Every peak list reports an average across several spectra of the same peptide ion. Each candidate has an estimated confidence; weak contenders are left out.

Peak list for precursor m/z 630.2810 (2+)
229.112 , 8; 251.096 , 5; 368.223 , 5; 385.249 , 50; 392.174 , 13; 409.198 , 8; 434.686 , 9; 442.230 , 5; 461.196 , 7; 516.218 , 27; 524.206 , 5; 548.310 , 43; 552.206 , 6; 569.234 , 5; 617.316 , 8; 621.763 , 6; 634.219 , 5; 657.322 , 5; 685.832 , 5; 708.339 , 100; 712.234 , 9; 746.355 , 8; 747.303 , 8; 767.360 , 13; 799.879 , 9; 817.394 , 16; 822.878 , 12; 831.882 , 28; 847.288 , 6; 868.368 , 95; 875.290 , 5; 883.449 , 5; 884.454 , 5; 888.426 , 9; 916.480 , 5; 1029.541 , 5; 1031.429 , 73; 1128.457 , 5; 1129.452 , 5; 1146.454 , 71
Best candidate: IDYC[+57.0215]C[+57.0215]YPIR
Confidence: 0.99
Modifications: carbamidomethylation on C4 and carbamidomethylation on C5
Theoretical neutral mass: 1258.5475 Da
Share of listed intensity explained: 74%
Bond coverage: 6 of 8
Protein match: Small ribosomal subunit protein uS3c (rps3, P06586)
Residues: 199-207
Stretches of unproven order: P7-R9
Interpreted peaks: b2+ at 229.112 | y3-NH3+ at 368.223 | y3+ at 385.249 | b3+ at 392.174 | y6++ at 434.686 | y7++ at 516.218 | a4+ at 524.206 | y4+ at 548.310 | b4+ at 552.206 | p-NH3++ at 621.763 | y5+ at 708.339 | b5+ at 712.234 | a6+ at 847.288 | y6+ at 868.368 | b6+ at 875.290 | y7+ at 1031.429 | y8+ at 1146.454

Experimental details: The specimen is from Zea mays. The peptide ions were fragmented by CID.